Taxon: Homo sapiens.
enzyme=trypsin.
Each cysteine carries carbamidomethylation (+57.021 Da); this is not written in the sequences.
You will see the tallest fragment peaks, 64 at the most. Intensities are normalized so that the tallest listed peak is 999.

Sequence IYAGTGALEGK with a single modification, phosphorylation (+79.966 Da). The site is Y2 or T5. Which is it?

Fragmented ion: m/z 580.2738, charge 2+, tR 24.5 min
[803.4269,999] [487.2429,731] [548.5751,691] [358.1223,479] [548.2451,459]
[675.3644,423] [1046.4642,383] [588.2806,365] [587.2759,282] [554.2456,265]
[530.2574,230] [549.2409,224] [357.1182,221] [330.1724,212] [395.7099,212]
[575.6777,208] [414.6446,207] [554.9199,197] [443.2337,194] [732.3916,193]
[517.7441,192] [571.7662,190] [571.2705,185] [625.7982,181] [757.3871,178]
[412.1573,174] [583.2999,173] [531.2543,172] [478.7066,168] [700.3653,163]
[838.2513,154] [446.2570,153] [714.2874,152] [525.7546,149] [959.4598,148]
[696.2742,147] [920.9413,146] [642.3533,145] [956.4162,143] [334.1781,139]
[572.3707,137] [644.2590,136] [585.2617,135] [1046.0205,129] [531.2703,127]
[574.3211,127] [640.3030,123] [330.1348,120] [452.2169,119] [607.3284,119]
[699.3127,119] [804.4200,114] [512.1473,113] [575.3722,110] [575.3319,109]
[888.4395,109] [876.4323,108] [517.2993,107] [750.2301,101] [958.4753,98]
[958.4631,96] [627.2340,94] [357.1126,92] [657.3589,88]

Assigned site Y2: IY[+79.9663]AGTGALEGK. Y2 fits b2 at 357.1182, y7 at 675.3644 and y9 at 803.4269; the alternative, T5, fails to.

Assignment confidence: 0.99
Ion assignments:
m/z 803.4269: y9
m/z 675.3644: y7
m/z 1046.4642: y10
m/z 357.1182: b2
m/z 732.3916: y8
m/z 571.7662: precursor-NH3++
m/z 571.2705: precursor-H2O++
m/z 446.2570: y4
m/z 714.2874: b7
m/z 696.2742: b7-H2O
m/z 956.4162: b9
m/z 574.3211: y6
m/z 517.2993: y5
m/z 657.3589: y7-H2O